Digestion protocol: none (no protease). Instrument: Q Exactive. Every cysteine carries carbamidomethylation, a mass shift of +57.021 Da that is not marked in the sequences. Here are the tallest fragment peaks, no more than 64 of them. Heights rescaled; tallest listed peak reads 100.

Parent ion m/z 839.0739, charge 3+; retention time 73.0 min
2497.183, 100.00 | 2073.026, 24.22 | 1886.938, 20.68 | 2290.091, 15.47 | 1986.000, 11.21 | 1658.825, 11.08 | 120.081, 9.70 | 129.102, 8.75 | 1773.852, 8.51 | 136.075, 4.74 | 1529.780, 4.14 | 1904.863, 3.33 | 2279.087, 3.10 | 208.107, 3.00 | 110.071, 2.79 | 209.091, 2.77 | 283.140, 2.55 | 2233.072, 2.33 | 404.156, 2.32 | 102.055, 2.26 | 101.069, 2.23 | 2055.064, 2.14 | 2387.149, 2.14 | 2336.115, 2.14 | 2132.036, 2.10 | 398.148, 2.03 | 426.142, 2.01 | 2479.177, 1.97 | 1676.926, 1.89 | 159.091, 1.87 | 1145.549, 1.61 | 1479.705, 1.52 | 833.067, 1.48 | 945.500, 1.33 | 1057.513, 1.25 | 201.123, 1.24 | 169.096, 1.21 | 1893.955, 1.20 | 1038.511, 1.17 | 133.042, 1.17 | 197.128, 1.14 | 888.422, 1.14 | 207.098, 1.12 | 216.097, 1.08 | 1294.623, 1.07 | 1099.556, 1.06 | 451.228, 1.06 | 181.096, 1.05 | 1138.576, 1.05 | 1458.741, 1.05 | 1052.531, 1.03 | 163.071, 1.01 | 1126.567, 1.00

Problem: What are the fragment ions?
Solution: 163.071 (y2), 1458.741 (y12), 1529.780 (y13), 1658.825 (y14), 1773.852 (y15), 1886.938 (y16), 1986.000 (y17), 2073.026 (y18), 2233.072 (y19), 2290.091 (y20), 1145.549 (y20^2+), 2387.149 (y21), 283.140 (b3), 208.107 (b2-H2O), 209.091 (b2-NH3), 426.142 (b4-NH3), 1904.863 (b16-H2O), 2132.036 (b18-NH3), 2279.087 (b19-NH3), 2336.115 (b20-NH3), 101.069 (a1), 833.067 (prec-H2O^3+), 102.055 (imm(E)), 120.081 (imm(F)), 133.042 (imm(C(cam))), 136.075 (imm(Y))

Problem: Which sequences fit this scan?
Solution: QPGCSVLDEAFQRYRDLLFGSG, high

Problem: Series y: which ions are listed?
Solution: y2, y12, y13, y14, y15, y16, y17, y18, y19, y20 and y21.

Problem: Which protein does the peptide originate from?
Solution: Beta-hexosaminidase subunit alpha (HEXA, P06865), residues 55 to 76.

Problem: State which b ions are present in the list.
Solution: b3.

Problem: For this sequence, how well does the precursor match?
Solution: Compared with the calculated m/z (839.0727), the error amounts to +1.5 ppm.